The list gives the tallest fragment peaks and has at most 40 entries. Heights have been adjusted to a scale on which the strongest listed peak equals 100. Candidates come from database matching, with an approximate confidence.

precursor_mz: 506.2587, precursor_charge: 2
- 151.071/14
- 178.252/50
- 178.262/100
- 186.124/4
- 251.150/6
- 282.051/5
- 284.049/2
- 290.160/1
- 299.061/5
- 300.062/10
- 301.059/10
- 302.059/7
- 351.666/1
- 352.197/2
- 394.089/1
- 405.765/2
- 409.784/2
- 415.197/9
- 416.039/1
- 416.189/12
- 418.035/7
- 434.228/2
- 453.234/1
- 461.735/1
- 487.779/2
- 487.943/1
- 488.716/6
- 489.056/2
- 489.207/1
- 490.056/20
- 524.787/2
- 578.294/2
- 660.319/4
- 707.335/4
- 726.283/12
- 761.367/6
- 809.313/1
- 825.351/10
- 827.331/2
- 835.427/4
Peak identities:
ion	m/z
y4	434.228
y6 +PE	660.319
y7 +T	761.367
b2 +HL	251.150
b3 +T	352.197
b5 +PE	578.294
b6 +E	707.335
b7 +K	835.427
b8²⁺ +S	461.735
Best candidate: HLTPEEKSA 90%
PTMs: none
Formula: C43H70N12O16
Mass error: -0.4 ppm
Intensity explained: 9%
Backbone bonds with an ion: 6 of 8
Protein: Hemoglobin subunit beta (HBB, P68871)
Location: 3-11
Protein's organism: Homo sapiens

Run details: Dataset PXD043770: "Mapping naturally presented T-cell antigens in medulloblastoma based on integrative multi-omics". Species sampled: Homo sapiens. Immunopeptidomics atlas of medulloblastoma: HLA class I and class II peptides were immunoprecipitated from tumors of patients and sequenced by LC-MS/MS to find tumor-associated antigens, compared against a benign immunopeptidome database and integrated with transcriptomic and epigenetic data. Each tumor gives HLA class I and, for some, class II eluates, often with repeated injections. Sample details: material: brain tumor tissue; clinical group: medulloblastoma; extract: HLA class I immunoprecipitation (W6/32). Sample preparation did not include digestion with a protease. MS/MS on Orbitrap Fusion Lumos, fragmentation by CID.